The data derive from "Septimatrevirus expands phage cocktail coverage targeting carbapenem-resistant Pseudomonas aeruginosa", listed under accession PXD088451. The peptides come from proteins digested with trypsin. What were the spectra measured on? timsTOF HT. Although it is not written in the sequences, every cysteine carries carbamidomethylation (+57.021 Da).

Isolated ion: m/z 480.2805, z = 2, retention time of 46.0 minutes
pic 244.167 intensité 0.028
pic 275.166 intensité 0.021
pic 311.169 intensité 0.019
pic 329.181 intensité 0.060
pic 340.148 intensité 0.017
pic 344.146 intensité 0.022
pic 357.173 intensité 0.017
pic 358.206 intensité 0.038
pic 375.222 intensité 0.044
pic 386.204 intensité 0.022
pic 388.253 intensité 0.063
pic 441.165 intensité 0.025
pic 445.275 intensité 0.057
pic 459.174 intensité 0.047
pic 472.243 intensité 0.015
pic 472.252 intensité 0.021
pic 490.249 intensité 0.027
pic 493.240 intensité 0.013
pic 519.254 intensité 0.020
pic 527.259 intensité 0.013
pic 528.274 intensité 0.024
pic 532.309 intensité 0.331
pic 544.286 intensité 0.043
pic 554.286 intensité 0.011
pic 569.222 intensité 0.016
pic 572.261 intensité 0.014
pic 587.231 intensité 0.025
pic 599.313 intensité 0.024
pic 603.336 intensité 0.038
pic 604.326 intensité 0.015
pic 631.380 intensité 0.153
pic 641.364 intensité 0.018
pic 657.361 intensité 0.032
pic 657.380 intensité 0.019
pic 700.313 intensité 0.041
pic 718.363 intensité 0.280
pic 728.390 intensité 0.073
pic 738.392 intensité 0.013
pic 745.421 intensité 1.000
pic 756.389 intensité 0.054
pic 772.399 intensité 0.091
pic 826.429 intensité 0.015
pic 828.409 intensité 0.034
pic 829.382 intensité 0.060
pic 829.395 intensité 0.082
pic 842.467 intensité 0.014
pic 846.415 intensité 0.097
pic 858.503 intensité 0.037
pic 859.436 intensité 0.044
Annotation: 745.421 is y8 | 532.309 is y6 | 631.380 is y7 | 728.390 is y8-NH3 | 388.253 is y4 | 329.181 is b3 | 445.275 is y5 | 858.503 is y9 | 275.166 is y3 | 311.169 is b3-H2O | 554.286 is b6-H2O
Proposed sequence: TINVSGLGAK
Est. probability: 99%
Formula: C41H74N12O14
Calculated monoisotopic mass: 958.5447 Da
Precursor error: +1.8 ppm
Explained intensity: 56%
Specificity: one end was not made by the enzyme
Residues the ladder does not order: G8-K10